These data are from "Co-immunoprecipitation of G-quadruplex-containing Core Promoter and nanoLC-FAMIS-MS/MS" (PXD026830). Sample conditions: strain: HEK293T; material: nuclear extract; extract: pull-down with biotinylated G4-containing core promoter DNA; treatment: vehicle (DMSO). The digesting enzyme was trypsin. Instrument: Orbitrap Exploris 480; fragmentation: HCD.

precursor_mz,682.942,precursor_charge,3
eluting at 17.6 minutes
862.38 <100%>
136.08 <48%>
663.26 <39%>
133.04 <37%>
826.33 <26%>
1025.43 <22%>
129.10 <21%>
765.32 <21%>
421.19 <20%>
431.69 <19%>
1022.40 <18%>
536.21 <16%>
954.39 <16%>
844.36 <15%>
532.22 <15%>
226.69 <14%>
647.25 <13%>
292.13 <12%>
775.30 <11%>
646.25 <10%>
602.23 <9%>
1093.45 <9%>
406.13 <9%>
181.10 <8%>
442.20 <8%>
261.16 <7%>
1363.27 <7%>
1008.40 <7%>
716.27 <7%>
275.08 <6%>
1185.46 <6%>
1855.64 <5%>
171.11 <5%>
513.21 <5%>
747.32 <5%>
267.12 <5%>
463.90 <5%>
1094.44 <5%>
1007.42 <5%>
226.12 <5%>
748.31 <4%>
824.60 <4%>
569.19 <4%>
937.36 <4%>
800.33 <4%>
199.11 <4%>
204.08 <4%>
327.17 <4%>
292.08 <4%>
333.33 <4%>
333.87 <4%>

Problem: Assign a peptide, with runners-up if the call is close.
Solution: KENC(cam)MYQAC(cam)PTQDC(cam)NK
Estimated probability: 0.99

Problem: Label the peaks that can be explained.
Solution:
ion	m/z
y1-H2O	129.10
imm. C(cam)	133.04
imm. Y	136.08
int(PT-CO)	171.11
int(PT-H2O)	181.10
int(PT)	199.11
y2	261.16
int(NC(cam))	275.08
int(C(cam)M)	292.08
int(YQ)	292.13
int(NC(cam)M)	406.13
y3	421.19
y7(2+)	431.69
int(PTQD)	442.20
b8(2+)	513.21
b4	532.22
y4	536.21
int(NC(cam)MY)	569.19
int(PTQDC(cam))	602.23
b5-NH3	646.25
y5-NH3	647.25
b5	663.26
int(PTQDC(cam)N)	716.27
y6-H2O	747.32
y6-NH3	748.31
y6	765.32
b6	826.33
y7-H2O	844.36
y7	862.38
b7-NH3	937.36
b7	954.39
b8-H2O	1007.42
b8-NH3	1008.40
y8	1022.40
b8	1025.43
y9	1093.45
b9	1185.46

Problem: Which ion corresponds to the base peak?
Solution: You are looking at y7 at m/z 862.38, which corresponds to the last 7 residues (PTQDCNK), charge 1+.